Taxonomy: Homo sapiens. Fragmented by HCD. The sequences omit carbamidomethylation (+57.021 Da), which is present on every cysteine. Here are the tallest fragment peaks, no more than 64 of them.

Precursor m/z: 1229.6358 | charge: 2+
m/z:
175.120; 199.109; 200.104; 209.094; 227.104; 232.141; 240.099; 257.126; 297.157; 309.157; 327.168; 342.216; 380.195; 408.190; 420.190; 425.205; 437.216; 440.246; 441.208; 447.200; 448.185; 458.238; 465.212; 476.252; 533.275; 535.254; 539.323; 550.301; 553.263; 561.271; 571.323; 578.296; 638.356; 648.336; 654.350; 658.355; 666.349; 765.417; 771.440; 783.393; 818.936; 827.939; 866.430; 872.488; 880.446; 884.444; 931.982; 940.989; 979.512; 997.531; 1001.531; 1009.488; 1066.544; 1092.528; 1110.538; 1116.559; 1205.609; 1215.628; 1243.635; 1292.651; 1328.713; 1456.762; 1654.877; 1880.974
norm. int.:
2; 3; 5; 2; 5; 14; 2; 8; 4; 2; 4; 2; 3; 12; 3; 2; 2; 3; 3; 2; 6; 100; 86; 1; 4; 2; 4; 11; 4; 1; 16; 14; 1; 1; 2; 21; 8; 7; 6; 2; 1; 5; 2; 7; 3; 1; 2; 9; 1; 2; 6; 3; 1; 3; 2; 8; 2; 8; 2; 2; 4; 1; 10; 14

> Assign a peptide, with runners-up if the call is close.
[Gln->pyro-Glu]-QPAQGLPEPTQIVDETLSLPEGR
Conf.: firm

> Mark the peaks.
y1 = 175.120; internal PT = 199.109; internal AQ = 200.104; b2 = 209.094; internal PE = 227.104; y2 = 232.141; internal AQG = 257.126; internal PAQ = 297.157; internal PTQ-H2O = 309.157; internal PTQ = 327.168; a4 = 380.195; b4 = 408.190; internal PEPT = 425.205; a5 = 437.216; y4-NH3 = 441.208; b5-H2O = 447.200; b5-NH3 = 448.185; y4 = 458.238; b5 = 465.212; internal PTQIV = 539.323; a6 = 550.301; internal PEPTQ = 553.263; b6-NH3 = 561.271; y5 = 571.323; b6 = 578.296; internal PTQIVD = 654.350; y6 = 658.355; internal PEPTQI = 666.349; y7 = 771.440; y15-H2O++ = 818.936; y15++ = 827.939; y8 = 872.488; y17-H2O++ = 931.982; y17++ = 940.989; y18++ = 997.531; y9 = 1001.531; y10 = 1116.559; y11 = 1215.628; b12 = 1243.635; y12 = 1328.713; y13 = 1456.762; y15 = 1654.877; y17 = 1880.974